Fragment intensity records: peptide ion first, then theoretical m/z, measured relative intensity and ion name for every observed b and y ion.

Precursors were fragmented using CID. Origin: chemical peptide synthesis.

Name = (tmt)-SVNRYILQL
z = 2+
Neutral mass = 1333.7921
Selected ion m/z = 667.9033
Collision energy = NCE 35
m/z = 260.16; RelativeIntensity = 2; id = y2+
m/z = 317.20; RelativeIntensity = 4; id = b1+
m/z = 343.71; RelativeIntensity = 7; id = b4++
m/z = 373.24; RelativeIntensity = 2; id = y3+
m/z = 403.25; RelativeIntensity = 1; id = y6++
m/z = 416.27; RelativeIntensity = 3; id = b2+
m/z = 425.24; RelativeIntensity = 5; id = b5++
m/z = 481.78; RelativeIntensity = 12; id = b6++
m/z = 530.31; RelativeIntensity = 5; id = b3+
m/z = 538.33; RelativeIntensity = 23; id = b7++
m/z = 602.36; RelativeIntensity = 100; id = b8++
m/z = 649.39; RelativeIntensity = 2; id = y5+
m/z = 686.41; RelativeIntensity = 2; id = b4+
m/z = 805.49; RelativeIntensity = 2; id = y6+
m/z = 849.48; RelativeIntensity = 2; id = b5+
m/z = 919.54; RelativeIntensity = 4; id = y7+
m/z = 962.56; RelativeIntensity = 8; id = b6+
m/z = 1018.60; RelativeIntensity = 6; id = y8+
m/z = 1075.65; RelativeIntensity = 13; id = b7+

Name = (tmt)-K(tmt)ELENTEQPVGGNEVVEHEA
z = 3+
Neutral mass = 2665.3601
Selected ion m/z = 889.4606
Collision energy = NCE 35
m/z = 356.16; RelativeIntensity = 9; id = y3+
m/z = 358.74; RelativeIntensity = 4; id = b2++
m/z = 415.28; RelativeIntensity = 1; id = b3++
m/z = 479.80; RelativeIntensity = 9; id = b4++
m/z = 485.20; RelativeIntensity = 5; id = y4+
m/z = 536.82; RelativeIntensity = 7; id = b5++
m/z = 584.27; RelativeIntensity = 8; id = y5+
m/z = 587.43; RelativeIntensity = 12; id = b1+
m/z = 618.80; RelativeIntensity = 11; id = y12++
m/z = 651.87; RelativeIntensity = 55; id = b7++
m/z = 682.83; RelativeIntensity = 1; id = y13++
m/z = 683.34; RelativeIntensity = 7; id = y6+
m/z = 715.90; RelativeIntensity = 100; id = b8++
m/z = 716.47; RelativeIntensity = 73; id = b2+
m/z = 764.42; RelativeIntensity = 11; id = b9++
m/z = 797.87; RelativeIntensity = 1; id = y15++
m/z = 812.38; RelativeIntensity = 5; id = y7+
m/z = 813.96; RelativeIntensity = 52; id = b10++
m/z = 829.55; RelativeIntensity = 5; id = b3+
m/z = 842.47; RelativeIntensity = 16; id = b11++
m/z = 854.89; RelativeIntensity = 37; id = y16++
m/z = 926.42; RelativeIntensity = 3; id = y8+
m/z = 928.00; RelativeIntensity = 7; id = b13++
m/z = 958.60; RelativeIntensity = 4; id = b4+
m/z = 983.44; RelativeIntensity = 11; id = y9+
m/z = 992.52; RelativeIntensity = 17; id = b14++
m/z = 1040.46; RelativeIntensity = 23; id = y10+
m/z = 1042.06; RelativeIntensity = 40; id = b15++
m/z = 1072.64; RelativeIntensity = 5; id = b5+
m/z = 1091.59; RelativeIntensity = 41; id = b16++
m/z = 1139.53; RelativeIntensity = 4; id = y11+
m/z = 1156.11; RelativeIntensity = 61; id = b17++
m/z = 1173.69; RelativeIntensity = 3; id = b6+
m/z = 1224.64; RelativeIntensity = 3; id = b18++
m/z = 1236.59; RelativeIntensity = 49; id = y12+
m/z = 1302.73; RelativeIntensity = 9; id = b7+
m/z = 1364.64; RelativeIntensity = 4; id = y13+
m/z = 1430.79; RelativeIntensity = 19; id = b8+
m/z = 1493.69; RelativeIntensity = 3; id = y14+
m/z = 1626.91; RelativeIntensity = 1; id = b10+
m/z = 1708.78; RelativeIntensity = 1; id = y16+

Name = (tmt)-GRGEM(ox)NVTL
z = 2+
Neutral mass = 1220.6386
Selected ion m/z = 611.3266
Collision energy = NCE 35
m/z = 233.15; RelativeIntensity = 11; id = y2+
m/z = 315.18; RelativeIntensity = 5; id = b4++
m/z = 332.22; RelativeIntensity = 1; id = y3+
m/z = 388.70; RelativeIntensity = 5; id = b5++
m/z = 443.29; RelativeIntensity = 6; id = b2+
m/z = 446.26; RelativeIntensity = 32; id = y4+
m/z = 468.23; RelativeIntensity = 1; id = y8++
m/z = 495.26; RelativeIntensity = 77; id = b7++
m/z = 500.31; RelativeIntensity = 10; id = b3+
m/z = 545.78; RelativeIntensity = 100; id = b8++
m/z = 593.30; RelativeIntensity = 23; id = y5+
m/z = 629.36; RelativeIntensity = 13; id = b4+
m/z = 776.39; RelativeIntensity = 3; id = b5+
m/z = 890.44; RelativeIntensity = 4; id = b6+
m/z = 935.46; RelativeIntensity = 1; id = y8+
m/z = 989.50; RelativeIntensity = 11; id = b7+

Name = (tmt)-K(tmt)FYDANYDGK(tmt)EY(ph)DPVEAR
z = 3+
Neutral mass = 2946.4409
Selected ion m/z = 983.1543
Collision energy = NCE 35
m/z = 375.20; RelativeIntensity = 4; id = y3+
m/z = 506.80; RelativeIntensity = 5; id = b4++
m/z = 571.32; RelativeIntensity = 69; id = y5+
m/z = 587.43; RelativeIntensity = 5; id = b1+
m/z = 599.34; RelativeIntensity = 2; id = b6++
m/z = 686.35; RelativeIntensity = 1; id = y6+
m/z = 734.50; RelativeIntensity = 2; id = b2+
m/z = 736.85; RelativeIntensity = 33; id = y10++
m/z = 738.38; RelativeIntensity = 12; id = b8++
m/z = 766.89; RelativeIntensity = 1; id = b9++
m/z = 794.37; RelativeIntensity = 2; id = y11++
m/z = 897.56; RelativeIntensity = 2; id = b3+
m/z = 929.38; RelativeIntensity = 7; id = y7+
m/z = 932.92; RelativeIntensity = 3; id = y13++
m/z = 945.52; RelativeIntensity = 8; id = b10++
m/z = 968.44; RelativeIntensity = 15; id = y14++
m/z = 1010.04; RelativeIntensity = 4; id = b11++
m/z = 1012.59; RelativeIntensity = 31; id = b4+
m/z = 1025.95; RelativeIntensity = 1; id = y15++
m/z = 1058.42; RelativeIntensity = 1; id = y8+
m/z = 1083.62; RelativeIntensity = 3; id = b5+
m/z = 1107.48; RelativeIntensity = 1; id = y16++
m/z = 1131.56; RelativeIntensity = 5; id = b12++
m/z = 1181.02; RelativeIntensity = 8; id = y17++
m/z = 1189.07; RelativeIntensity = 100; id = b13++
m/z = 1197.67; RelativeIntensity = 3; id = b6+
m/z = 1237.60; RelativeIntensity = 2; id = b14++
m/z = 1287.13; RelativeIntensity = 5; id = b15++
m/z = 1351.65; RelativeIntensity = 12; id = b16++
m/z = 1360.73; RelativeIntensity = 5; id = b7+
m/z = 1387.17; RelativeIntensity = 3; id = b17++
m/z = 1472.70; RelativeIntensity = 3; id = y10+
m/z = 1475.76; RelativeIntensity = 33; id = b8+

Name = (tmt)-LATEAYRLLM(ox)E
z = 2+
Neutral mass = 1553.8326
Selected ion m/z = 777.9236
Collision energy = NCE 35
m/z = 295.10; RelativeIntensity = 11; id = y2+
m/z = 339.19; RelativeIntensity = 2; id = y5++
m/z = 343.25; RelativeIntensity = 67; id = b1+
m/z = 408.18; RelativeIntensity = 5; id = y3+
m/z = 414.29; RelativeIntensity = 42; id = b2+
m/z = 456.24; RelativeIntensity = 2; id = y7++
m/z = 515.34; RelativeIntensity = 30; id = b3+
m/z = 517.80; RelativeIntensity = 73; id = b7++
m/z = 520.76; RelativeIntensity = 3; id = y8++
m/z = 521.26; RelativeIntensity = 5; id = y4+
m/z = 571.28; RelativeIntensity = 6; id = y9++
m/z = 574.34; RelativeIntensity = 38; id = b8++
m/z = 606.80; RelativeIntensity = 6; id = y10++
m/z = 630.88; RelativeIntensity = 100; id = b9++
m/z = 644.38; RelativeIntensity = 88; id = b4+
m/z = 677.37; RelativeIntensity = 23; id = y5+
m/z = 704.40; RelativeIntensity = 86; id = b10++
m/z = 715.42; RelativeIntensity = 79; id = b5+
m/z = 840.43; RelativeIntensity = 18; id = y6+
m/z = 878.48; RelativeIntensity = 35; id = b6+
m/z = 911.47; RelativeIntensity = 62; id = y7+
m/z = 1034.58; RelativeIntensity = 12; id = b7+
m/z = 1040.51; RelativeIntensity = 23; id = y8+
m/z = 1141.56; RelativeIntensity = 42; id = y9+
m/z = 1147.67; RelativeIntensity = 11; id = b8+
m/z = 1212.59; RelativeIntensity = 77; id = y10+
m/z = 1260.75; RelativeIntensity = 18; id = b9+

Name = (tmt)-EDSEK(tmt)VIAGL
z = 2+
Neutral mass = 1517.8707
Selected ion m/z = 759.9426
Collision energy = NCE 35
m/z = 359.21; RelativeIntensity = 5; id = b1+
m/z = 472.31; RelativeIntensity = 4; id = y5+
m/z = 474.24; RelativeIntensity = 27; id = b2+
m/z = 524.29; RelativeIntensity = 16; id = b5++
m/z = 561.27; RelativeIntensity = 3; id = b3+
m/z = 573.82; RelativeIntensity = 65; id = b6++
m/z = 580.84; RelativeIntensity = 2; id = y9++
m/z = 630.37; RelativeIntensity = 100; id = b7++
m/z = 665.88; RelativeIntensity = 95; id = b8++
m/z = 690.31; RelativeIntensity = 7; id = b4+
m/z = 694.40; RelativeIntensity = 82; id = b9++
m/z = 829.57; RelativeIntensity = 7; id = y6+
m/z = 958.61; RelativeIntensity = 3; id = y7+
m/z = 1045.65; RelativeIntensity = 21; id = y8+
m/z = 1047.57; RelativeIntensity = 3; id = b5+
m/z = 1146.64; RelativeIntensity = 3; id = b6+
m/z = 1160.67; RelativeIntensity = 5; id = y9+

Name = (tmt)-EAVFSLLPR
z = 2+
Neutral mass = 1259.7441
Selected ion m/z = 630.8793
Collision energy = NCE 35
m/z = 272.17; RelativeIntensity = 23; id = y2+
m/z = 359.21; RelativeIntensity = 50; id = b1+
m/z = 385.26; RelativeIntensity = 14; id = y3+
m/z = 430.25; RelativeIntensity = 50; id = b2+
m/z = 498.34; RelativeIntensity = 11; id = y4+
m/z = 529.32; RelativeIntensity = 59; id = b3+
m/z = 585.37; RelativeIntensity = 25; id = y5+
m/z = 676.39; RelativeIntensity = 29; id = b4+
m/z = 732.44; RelativeIntensity = 58; id = y6+
m/z = 763.42; RelativeIntensity = 65; id = b5+
m/z = 831.51; RelativeIntensity = 36; id = y7+
m/z = 876.50; RelativeIntensity = 100; id = b6+
m/z = 902.55; RelativeIntensity = 87; id = y8+
m/z = 989.59; RelativeIntensity = 99; id = b7+
m/z = 1086.64; RelativeIntensity = 7; id = b8+

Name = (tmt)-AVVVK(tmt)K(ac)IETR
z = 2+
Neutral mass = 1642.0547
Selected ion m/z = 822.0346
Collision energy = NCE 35
m/z = 276.17; RelativeIntensity = 53; id = y2+
m/z = 301.21; RelativeIntensity = 41; id = b1+
m/z = 344.70; RelativeIntensity = 2; id = y5++
m/z = 400.28; RelativeIntensity = 74; id = b2+
m/z = 405.21; RelativeIntensity = 7; id = y3+
m/z = 478.34; RelativeIntensity = 7; id = b5++
m/z = 499.34; RelativeIntensity = 54; id = b3+
m/z = 518.29; RelativeIntensity = 13; id = y4+
m/z = 523.33; RelativeIntensity = 3; id = y6++
m/z = 563.39; RelativeIntensity = 32; id = b6++
m/z = 572.87; RelativeIntensity = 7; id = y7++
m/z = 598.41; RelativeIntensity = 24; id = b4+
m/z = 619.93; RelativeIntensity = 48; id = b7++
m/z = 622.40; RelativeIntensity = 24; id = y8++
m/z = 671.93; RelativeIntensity = 36; id = y9++
m/z = 684.45; RelativeIntensity = 62; id = b8++
m/z = 688.40; RelativeIntensity = 35; id = y5+
m/z = 734.98; RelativeIntensity = 51; id = b9++
m/z = 955.67; RelativeIntensity = 23; id = b5+
m/z = 1045.66; RelativeIntensity = 44; id = y6+
m/z = 1125.78; RelativeIntensity = 22; id = b6+
m/z = 1144.73; RelativeIntensity = 50; id = y7+
m/z = 1238.86; RelativeIntensity = 21; id = b7+
m/z = 1243.79; RelativeIntensity = 62; id = y8+
m/z = 1342.86; RelativeIntensity = 37; id = y9+
m/z = 1367.90; RelativeIntensity = 100; id = b8+
m/z = 1468.95; RelativeIntensity = 26; id = b9+

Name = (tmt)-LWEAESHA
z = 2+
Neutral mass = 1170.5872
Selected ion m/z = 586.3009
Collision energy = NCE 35
m/z = 227.11; RelativeIntensity = 17; id = y2+
m/z = 314.15; RelativeIntensity = 24; id = y3+
m/z = 343.25; RelativeIntensity = 8; id = b1+
m/z = 415.18; RelativeIntensity = 1; id = y7++
m/z = 443.19; RelativeIntensity = 7; id = y4+
m/z = 514.23; RelativeIntensity = 19; id = y5+
m/z = 529.33; RelativeIntensity = 17; id = b2+
m/z = 541.78; RelativeIntensity = 76; id = b7++
m/z = 643.27; RelativeIntensity = 3; id = y6+
m/z = 658.38; RelativeIntensity = 32; id = b3+
m/z = 729.41; RelativeIntensity = 19; id = b4+
m/z = 829.35; RelativeIntensity = 8; id = y7+
m/z = 858.46; RelativeIntensity = 94; id = b5+
m/z = 945.49; RelativeIntensity = 100; id = b6+

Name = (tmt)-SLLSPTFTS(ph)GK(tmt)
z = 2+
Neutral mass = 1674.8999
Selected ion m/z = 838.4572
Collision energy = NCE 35
m/z = 317.20; RelativeIntensity = 10; id = b1+
m/z = 376.28; RelativeIntensity = 38; id = y1+
m/z = 430.29; RelativeIntensity = 29; id = b2+
m/z = 433.30; RelativeIntensity = 64; id = y2+
m/z = 475.23; RelativeIntensity = 2; id = y6++
m/z = 523.76; RelativeIntensity = 2; id = y7++
m/z = 543.37; RelativeIntensity = 67; id = b3+
m/z = 567.28; RelativeIntensity = 2; id = y8++
m/z = 600.30; RelativeIntensity = 7; id = y3+
m/z = 623.82; RelativeIntensity = 1; id = y9++
m/z = 630.40; RelativeIntensity = 100; id = b4+
m/z = 701.34; RelativeIntensity = 10; id = y4+
m/z = 727.46; RelativeIntensity = 16; id = b5+
m/z = 828.50; RelativeIntensity = 17; id = b6+
m/z = 848.41; RelativeIntensity = 3; id = y5+
m/z = 949.46; RelativeIntensity = 31; id = y6+
m/z = 975.57; RelativeIntensity = 22; id = b7+
m/z = 1046.51; RelativeIntensity = 37; id = y7+
m/z = 1076.62; RelativeIntensity = 12; id = b8+
m/z = 1133.54; RelativeIntensity = 18; id = y8+
m/z = 1243.62; RelativeIntensity = 2; id = b9+
m/z = 1246.63; RelativeIntensity = 9; id = y9+
m/z = 1300.64; RelativeIntensity = 7; id = b10+
m/z = 1359.71; RelativeIntensity = 4; id = y10+

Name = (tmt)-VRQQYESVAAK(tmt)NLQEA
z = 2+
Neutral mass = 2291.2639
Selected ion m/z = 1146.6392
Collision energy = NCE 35
m/z = 485.34; RelativeIntensity = 3; id = b2+
m/z = 613.40; RelativeIntensity = 2; id = b3+
m/z = 741.46; RelativeIntensity = 4; id = b4+
m/z = 860.00; RelativeIntensity = 32; id = b11++
m/z = 904.52; RelativeIntensity = 5; id = b5+
m/z = 917.02; RelativeIntensity = 66; id = b12++
m/z = 931.54; RelativeIntensity = 13; id = y6+
m/z = 973.56; RelativeIntensity = 34; id = b13++
m/z = 982.52; RelativeIntensity = 10; id = y15++
m/z = 1002.58; RelativeIntensity = 16; id = y7+
m/z = 1033.56; RelativeIntensity = 31; id = b6+
m/z = 1037.59; RelativeIntensity = 77; id = b14++
m/z = 1073.62; RelativeIntensity = 17; id = y8+
m/z = 1102.12; RelativeIntensity = 100; id = b15++
m/z = 1120.59; RelativeIntensity = 5; id = b7+
m/z = 1172.68; RelativeIntensity = 3; id = y9+
m/z = 1219.66; RelativeIntensity = 11; id = b8+
m/z = 1259.72; RelativeIntensity = 22; id = y10+
m/z = 1290.70; RelativeIntensity = 14; id = b9+
m/z = 1361.74; RelativeIntensity = 14; id = b10+
m/z = 1388.76; RelativeIntensity = 2; id = y11+
m/z = 1551.82; RelativeIntensity = 3; id = y12+
m/z = 1679.88; RelativeIntensity = 2; id = y13+
m/z = 1719.00; RelativeIntensity = 3; id = b11+
m/z = 1807.94; RelativeIntensity = 2; id = y14+
m/z = 1946.12; RelativeIntensity = 1; id = b13+

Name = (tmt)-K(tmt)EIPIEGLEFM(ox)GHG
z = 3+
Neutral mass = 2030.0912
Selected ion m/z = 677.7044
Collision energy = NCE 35
m/z = 358.74; RelativeIntensity = 71; id = b2++
m/z = 415.28; RelativeIntensity = 100; id = b3++
m/z = 463.81; RelativeIntensity = 12; id = b4++
m/z = 520.35; RelativeIntensity = 29; id = b5++
m/z = 564.22; RelativeIntensity = 18; id = y5+
m/z = 584.87; RelativeIntensity = 47; id = b6++
m/z = 601.78; RelativeIntensity = 6; id = y11++
m/z = 613.38; RelativeIntensity = 35; id = b7++
m/z = 658.32; RelativeIntensity = 12; id = y12++
m/z = 669.92; RelativeIntensity = 6; id = b8++
m/z = 716.47; RelativeIntensity = 6; id = b2+
m/z = 734.44; RelativeIntensity = 100; id = b9++
m/z = 807.98; RelativeIntensity = 59; id = b10++
m/z = 829.55; RelativeIntensity = 18; id = b3+
m/z = 863.37; RelativeIntensity = 12; id = y8+
m/z = 881.50; RelativeIntensity = 41; id = b11++
m/z = 910.01; RelativeIntensity = 41; id = b12++
m/z = 992.41; RelativeIntensity = 6; id = y9+
m/z = 1202.55; RelativeIntensity = 24; id = y11+

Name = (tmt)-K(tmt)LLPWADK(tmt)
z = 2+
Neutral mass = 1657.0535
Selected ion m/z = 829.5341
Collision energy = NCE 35
m/z = 376.28; RelativeIntensity = 100; id = y1+
m/z = 423.24; RelativeIntensity = 2; id = y5++
m/z = 455.83; RelativeIntensity = 3; id = b4++
m/z = 479.78; RelativeIntensity = 3; id = y6++
m/z = 491.30; RelativeIntensity = 10; id = y2+
m/z = 536.32; RelativeIntensity = 2; id = y7++
m/z = 548.87; RelativeIntensity = 2; id = b5++
m/z = 562.34; RelativeIntensity = 10; id = y3+
m/z = 584.39; RelativeIntensity = 5; id = b6++
m/z = 587.43; RelativeIntensity = 39; id = b1+
m/z = 641.90; RelativeIntensity = 31; id = b7++
m/z = 700.51; RelativeIntensity = 42; id = b2+
m/z = 748.42; RelativeIntensity = 12; id = y4+
m/z = 813.60; RelativeIntensity = 99; id = b3+
m/z = 845.47; RelativeIntensity = 73; id = y5+
m/z = 910.65; RelativeIntensity = 2; id = b4+
m/z = 958.56; RelativeIntensity = 21; id = y6+
m/z = 1071.64; RelativeIntensity = 28; id = y7+
m/z = 1096.73; RelativeIntensity = 10; id = b5+
m/z = 1167.77; RelativeIntensity = 14; id = b6+
m/z = 1282.79; RelativeIntensity = 97; id = b7+

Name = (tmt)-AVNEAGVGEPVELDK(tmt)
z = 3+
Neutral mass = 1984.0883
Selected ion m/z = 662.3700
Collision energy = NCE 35
m/z = 367.22; RelativeIntensity = 2; id = y4++
m/z = 376.28; RelativeIntensity = 30; id = y1+
m/z = 400.28; RelativeIntensity = 1; id = b2+
m/z = 416.75; RelativeIntensity = 1; id = y5++
m/z = 465.28; RelativeIntensity = 100; id = y6++
m/z = 491.30; RelativeIntensity = 55; id = y2+
m/z = 514.32; RelativeIntensity = 3; id = b3+
m/z = 529.80; RelativeIntensity = 13; id = y7++
m/z = 558.31; RelativeIntensity = 23; id = y8++
m/z = 604.39; RelativeIntensity = 44; id = y3+
m/z = 607.85; RelativeIntensity = 3; id = y9++
m/z = 636.36; RelativeIntensity = 8; id = y10++
m/z = 643.36; RelativeIntensity = 11; id = b4+
m/z = 714.40; RelativeIntensity = 14; id = b5+
m/z = 733.43; RelativeIntensity = 43; id = y4+
m/z = 771.42; RelativeIntensity = 35; id = b6+
m/z = 832.50; RelativeIntensity = 5; id = y5+
m/z = 870.49; RelativeIntensity = 46; id = b7+
m/z = 927.51; RelativeIntensity = 7; id = b8+
m/z = 929.55; RelativeIntensity = 59; id = y6+
m/z = 1056.55; RelativeIntensity = 94; id = b9+
m/z = 1058.59; RelativeIntensity = 15; id = y7+
m/z = 1115.61; RelativeIntensity = 7; id = y8+
m/z = 1252.67; RelativeIntensity = 2; id = b11+